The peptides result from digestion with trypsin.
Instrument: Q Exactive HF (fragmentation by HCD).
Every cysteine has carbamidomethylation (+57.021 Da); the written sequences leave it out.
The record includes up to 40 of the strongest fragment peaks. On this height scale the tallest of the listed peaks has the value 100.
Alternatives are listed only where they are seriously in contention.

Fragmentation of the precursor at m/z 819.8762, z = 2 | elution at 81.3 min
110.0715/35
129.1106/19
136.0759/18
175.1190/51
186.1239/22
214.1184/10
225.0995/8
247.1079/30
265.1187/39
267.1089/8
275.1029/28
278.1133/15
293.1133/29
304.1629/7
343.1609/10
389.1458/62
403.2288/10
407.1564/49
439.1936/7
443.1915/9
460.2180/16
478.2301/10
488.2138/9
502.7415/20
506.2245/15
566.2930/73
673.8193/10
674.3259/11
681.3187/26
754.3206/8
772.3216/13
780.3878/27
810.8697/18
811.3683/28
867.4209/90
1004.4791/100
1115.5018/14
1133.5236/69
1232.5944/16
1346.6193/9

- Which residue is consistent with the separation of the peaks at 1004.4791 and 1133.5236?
  The residue matching the gap of 129.0445 is glutamate (E), residue mass 129.0426.

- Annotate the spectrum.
  y8 at 1004.4791, y7 at 867.4209, y4 at 566.2930, y9 at 1133.5236, b3-H2O at 389.1458, y1 at 175.1190, b3 at 407.1564, a2 at 265.1187, immonium H at 110.0715, b2 at 293.1133, b2-H2O at 275.1029, precursor-H2O^2 13C at 811.3683, y6 at 780.3878, y5 at 681.3187, internal NV-CO at 186.1239, y8^2 at 502.7415, precursor-H2O^2 at 810.8697, immonium Y at 136.0759, y10 at 1232.5944, b4 at 506.2245, internal YN at 278.1133, y9-H2O at 1115.5018, b6 at 772.3216, y11^2 13C at 674.3259, internal NV at 214.1184, a4 at 478.2301, y11^2 at 673.8193, y3 at 403.2288, internal NVE at 343.1609, b4-H2O at 488.2138, internal EH at 267.1089, internal HS at 225.0995, b6-H2O at 754.3206, internal HSVD at 439.1936, y2 at 304.1629

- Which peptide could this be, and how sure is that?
  EYNVEHSVDYVER
Match confidence: 0.99
Other candidates: none